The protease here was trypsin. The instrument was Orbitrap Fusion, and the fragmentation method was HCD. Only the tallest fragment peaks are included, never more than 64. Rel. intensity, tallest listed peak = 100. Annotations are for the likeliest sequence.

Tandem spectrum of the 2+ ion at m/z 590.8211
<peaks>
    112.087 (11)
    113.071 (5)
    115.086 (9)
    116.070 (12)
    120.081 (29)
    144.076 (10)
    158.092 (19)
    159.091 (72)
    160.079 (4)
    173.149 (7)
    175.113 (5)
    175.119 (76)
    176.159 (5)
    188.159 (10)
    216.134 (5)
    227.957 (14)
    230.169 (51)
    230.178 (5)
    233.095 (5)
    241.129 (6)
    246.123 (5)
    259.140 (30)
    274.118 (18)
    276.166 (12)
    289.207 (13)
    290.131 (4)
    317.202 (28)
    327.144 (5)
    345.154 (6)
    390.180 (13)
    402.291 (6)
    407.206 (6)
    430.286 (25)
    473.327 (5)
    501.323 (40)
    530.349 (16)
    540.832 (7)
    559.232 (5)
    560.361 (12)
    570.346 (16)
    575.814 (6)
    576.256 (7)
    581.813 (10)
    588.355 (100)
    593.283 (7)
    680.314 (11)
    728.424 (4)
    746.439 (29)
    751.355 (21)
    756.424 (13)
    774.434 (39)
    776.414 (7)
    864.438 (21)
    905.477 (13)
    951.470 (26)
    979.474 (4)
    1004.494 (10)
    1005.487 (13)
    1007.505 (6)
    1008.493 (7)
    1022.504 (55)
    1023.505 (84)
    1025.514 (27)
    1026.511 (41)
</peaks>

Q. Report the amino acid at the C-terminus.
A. Arginine (R)

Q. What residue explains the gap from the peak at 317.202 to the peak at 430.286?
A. With a residue mass of 113.084, leucine or isoleucine (L/I) matches the gap of 113.084.

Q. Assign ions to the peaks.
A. 112.087 -> immonium R-17, 158.092 -> y1-17, 159.091 -> immonium W, 175.119 -> y1, 230.169 -> cleaved tag, 233.095 -> int. MT, 246.123 -> int. SW-28, 259.140 -> y2-17, 274.118 -> int. SW, 276.166 -> y2, 289.207 -> a1, 317.202 -> b1, 327.144 -> int. ASW-18, 345.154 -> int. ASW, 390.180 -> y3-17, 402.291 -> a2, 407.206 -> y3, 430.286 -> b2, 473.327 -> a3, 501.323 -> b3, 560.361 -> a4, 570.346 -> b4-18, 576.256 -> y4-17, 581.813 -> parent-18^2+, 588.355 -> b4, 593.283 -> y4, 680.314 -> y5, 746.439 -> a5, 751.355 -> y6, 756.424 -> b5-18, 774.434 -> b5, 864.438 -> y7, 905.477 -> b6

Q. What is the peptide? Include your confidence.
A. (tmt)-SLASWMTR (prob. 99%)

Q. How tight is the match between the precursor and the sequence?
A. The error is +0.3 ppm, given a calculated m/z of 590.8209.